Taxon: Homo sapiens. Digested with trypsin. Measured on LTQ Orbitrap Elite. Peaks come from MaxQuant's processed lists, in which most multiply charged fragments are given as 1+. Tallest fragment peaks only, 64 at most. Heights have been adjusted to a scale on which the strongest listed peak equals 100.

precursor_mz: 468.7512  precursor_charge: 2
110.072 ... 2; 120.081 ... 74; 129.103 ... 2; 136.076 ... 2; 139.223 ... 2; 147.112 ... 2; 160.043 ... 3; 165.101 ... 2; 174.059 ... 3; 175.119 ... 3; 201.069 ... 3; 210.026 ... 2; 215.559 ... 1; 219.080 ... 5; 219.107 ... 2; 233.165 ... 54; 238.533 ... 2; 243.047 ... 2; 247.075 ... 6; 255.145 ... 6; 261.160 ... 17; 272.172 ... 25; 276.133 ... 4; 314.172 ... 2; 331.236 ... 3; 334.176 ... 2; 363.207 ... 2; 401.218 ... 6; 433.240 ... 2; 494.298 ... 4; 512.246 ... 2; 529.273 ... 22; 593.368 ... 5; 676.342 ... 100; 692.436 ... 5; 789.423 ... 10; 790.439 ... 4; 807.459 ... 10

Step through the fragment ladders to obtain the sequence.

The precursor is at m/z 468.7512, its charge is 2+, and its neutral mass is 935.488 Da.

Here is the y series, read from the C-terminus and starting from water plus a proton (19.018):
y1 175.119: +156.101 = R
y2 272.172: +97.053 = P
y3 401.218: +129.046 = E
y4 529.273: +128.055 = Q
y5 676.342: +147.069 = F
y6 789.423: +113.081 = L/I
The whole peptide (MH+) lies 147.07 above the last y ion, matching F

FLFQEPR is the matched peptide, and its calculated mass is 935.487 Da. The steps do not tell L from I, so the letters chosen there are not shown by the ladders.

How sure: 99%
Annotation: 120.081 is F immonium; 175.119 is y1; 233.165 is a2; 255.145 is y2-17; 261.160 is b2; 272.172 is y2; 276.133 is internal-FQ; 401.218 is y3; 512.246 is y4-17; 529.273 is y4; 676.342 is y5; 789.423 is y6